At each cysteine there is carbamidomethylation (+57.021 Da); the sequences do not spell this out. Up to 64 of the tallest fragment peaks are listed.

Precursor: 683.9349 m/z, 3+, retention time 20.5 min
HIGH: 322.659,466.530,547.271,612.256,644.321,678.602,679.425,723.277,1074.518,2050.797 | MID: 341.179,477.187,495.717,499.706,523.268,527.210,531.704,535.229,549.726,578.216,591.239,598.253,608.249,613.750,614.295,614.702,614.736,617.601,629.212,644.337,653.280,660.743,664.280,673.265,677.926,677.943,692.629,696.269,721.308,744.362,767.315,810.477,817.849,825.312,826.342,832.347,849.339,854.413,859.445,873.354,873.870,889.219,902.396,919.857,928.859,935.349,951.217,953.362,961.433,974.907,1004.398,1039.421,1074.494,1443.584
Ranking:
* GHPAGGEENM(+15.99)TETDAFY(+79.97)K, 90%
PTMs: oxidation on M10 and phosphorylation on Y17 | Precursor mass error: +0.3 ppm | Matched intensity: 14% | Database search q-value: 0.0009 | Precursor neutral mass: 2048.783 Da
Explained peaks:
mz,ion
477.187,y(7)^2
608.249,y(4)
613.750,b(12)^2
677.926,parent-H2O^3
723.277,y(5)
849.339,b(9)
919.857,y(16)-NH3^2
935.349,y(7)-H2O
953.362,y(7)

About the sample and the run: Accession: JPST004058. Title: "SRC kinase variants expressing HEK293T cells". The specimen is from Homo sapiens. Sample details: strain: HEK293T; material: cell lysate; extract: TiO2 phosphopeptide enrichment. Digestion of the proteins employed trypsin.